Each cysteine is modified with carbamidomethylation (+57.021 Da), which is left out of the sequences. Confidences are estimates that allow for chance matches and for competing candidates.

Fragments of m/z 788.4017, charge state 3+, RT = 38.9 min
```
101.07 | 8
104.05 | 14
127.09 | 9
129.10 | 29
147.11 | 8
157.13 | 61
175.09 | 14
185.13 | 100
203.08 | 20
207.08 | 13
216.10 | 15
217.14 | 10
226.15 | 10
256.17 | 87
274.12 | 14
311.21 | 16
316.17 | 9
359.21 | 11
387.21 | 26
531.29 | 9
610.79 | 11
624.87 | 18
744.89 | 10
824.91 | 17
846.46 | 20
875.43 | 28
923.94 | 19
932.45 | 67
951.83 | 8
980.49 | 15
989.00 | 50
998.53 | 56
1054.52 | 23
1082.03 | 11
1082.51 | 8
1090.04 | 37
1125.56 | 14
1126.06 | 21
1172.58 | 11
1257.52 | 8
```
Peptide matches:
* LAAMLNTCSFQKPEQLQQQK (almost certain)
Elemental formula: C101H167N29O32S2; Calculated monoisotopic mass: 2362.1773 Da; Error: +2.5 ppm; Matched intensity: 85%; From protein: Methylcytosine dioxygenase TET2 (TET2, Q6N021); Precursor neutral mass: 2362.183 Da
Peak identities:
* 101.07 = imm. Q
* 104.05 = imm. M
* 129.10 = y1-H2O
* 147.11 = y1
* 157.13 = a2
* 175.09 = internal-AM-CO
* 185.13 = b2
* 203.08 = internal-AM
* 216.10 = internal-NT
* 226.15 = internal-KP
* 256.17 = b3
* 274.12 = internal-AAM
* 316.17 = internal-AML
* 359.21 = a4
* 387.21 = b4
* 531.29 = y4
* 744.89 = y12 2+
* 824.91 = y13 2+
* 875.43 = y14 2+
* 923.94 = y15-NH3 2+
* 932.45 = y15 2+
* 980.49 = y16-NH3 2+
* 989.00 = y16 2+
* 998.53 = y8
* 1054.52 = y17 2+
* 1090.04 = y18 2+
* 1125.56 = y19 2+
* 1126.06 = y19 2+ M+1

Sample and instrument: organism=Homo sapiens. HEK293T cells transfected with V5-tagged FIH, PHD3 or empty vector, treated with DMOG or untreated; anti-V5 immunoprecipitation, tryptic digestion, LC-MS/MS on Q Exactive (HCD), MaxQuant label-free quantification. The sample: strain: HEK293T; medium: DMEM with 10% fetal calf serum and 2 mM glutamine; method: Q Exactive, HCD, label-free. Proteolytic enzyme: trypsin. Fragmentation = HCD.